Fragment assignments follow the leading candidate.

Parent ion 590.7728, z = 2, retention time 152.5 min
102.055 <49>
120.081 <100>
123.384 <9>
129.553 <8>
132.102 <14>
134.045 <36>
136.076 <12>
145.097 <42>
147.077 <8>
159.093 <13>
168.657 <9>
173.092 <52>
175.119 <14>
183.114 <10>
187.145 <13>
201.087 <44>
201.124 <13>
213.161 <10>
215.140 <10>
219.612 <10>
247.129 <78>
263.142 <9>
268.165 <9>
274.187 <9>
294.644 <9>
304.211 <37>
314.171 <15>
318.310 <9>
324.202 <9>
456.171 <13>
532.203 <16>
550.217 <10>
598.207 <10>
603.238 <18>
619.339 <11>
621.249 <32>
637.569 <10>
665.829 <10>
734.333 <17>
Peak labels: 134.045 = y1 | 247.129 = y2 | 173.092 = b2 | 550.217 = b5 | 621.249 = b6 | 734.333 = b7 | 532.203 = b5-H2O | 603.238 = b6-H2O | 145.097 = a2 | 201.087 = int(AE) | 314.171 = int(IAE) | 102.055 = immonium E | 120.081 = immonium F
Assignment: TAFDDAIAELD
Certainty: confident
Elemental formula: C51H77N11O21; Monoisotopic mass: 1179.5295 Da; Precursor mass error: +1.3 ppm; Intensity explained: 63%; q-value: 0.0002; Species: Homo sapiens; Observed mass: 1179.531 Da; Stretches of unproven order: T1-A2, F3-D5, A8-E9

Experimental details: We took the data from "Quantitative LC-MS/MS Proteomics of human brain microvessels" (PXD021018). The specimen is from Homo sapiens. Sample details: material: brain microvessels; extract: tryptic peptides (FASP). The peptides result from digestion with trypsin. Run on Q Exactive HF, fragmented with HCD.